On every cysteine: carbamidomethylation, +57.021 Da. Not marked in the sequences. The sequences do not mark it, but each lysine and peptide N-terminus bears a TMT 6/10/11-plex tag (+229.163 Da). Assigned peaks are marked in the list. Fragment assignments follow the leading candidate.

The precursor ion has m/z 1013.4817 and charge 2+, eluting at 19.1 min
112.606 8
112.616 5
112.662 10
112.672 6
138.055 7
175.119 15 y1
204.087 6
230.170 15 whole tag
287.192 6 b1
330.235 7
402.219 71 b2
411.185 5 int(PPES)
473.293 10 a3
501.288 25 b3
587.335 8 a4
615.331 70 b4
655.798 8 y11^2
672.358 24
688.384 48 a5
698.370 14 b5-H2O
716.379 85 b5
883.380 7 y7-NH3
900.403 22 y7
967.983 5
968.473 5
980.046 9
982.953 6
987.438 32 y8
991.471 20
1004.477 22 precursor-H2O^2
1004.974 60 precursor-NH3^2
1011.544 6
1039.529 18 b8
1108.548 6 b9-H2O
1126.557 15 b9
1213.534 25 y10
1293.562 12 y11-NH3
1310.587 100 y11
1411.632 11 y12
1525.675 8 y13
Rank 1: GDVNTPPESPYSCAFR - 0.99
Modified residues: only the fixed ones
Chemical formula: C85[13C]4H133N22[15N]O29S
Calculated monoisotopic mass: 2024.9465 Da
Error: +1.2 ppm
Intensity explained: 85%
Backbone bonds with an ion: 9 of 15
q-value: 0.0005
Source protein: SRCR domain-containing protein (CHLRE_10g458800v5, A8I0W3)
Protein's organism: Chlamydomonas reinhardtii

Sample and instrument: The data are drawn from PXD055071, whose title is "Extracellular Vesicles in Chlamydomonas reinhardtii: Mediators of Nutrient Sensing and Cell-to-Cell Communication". In terms of species, the sample is from Chlamydomonas reinhardtii. Sample details: material: extracellular vesicles from culture medium. Enzyme used for proteolysis: trypsin. Mass spectrometer: Orbitrap Fusion. Fragmentation method: HCD.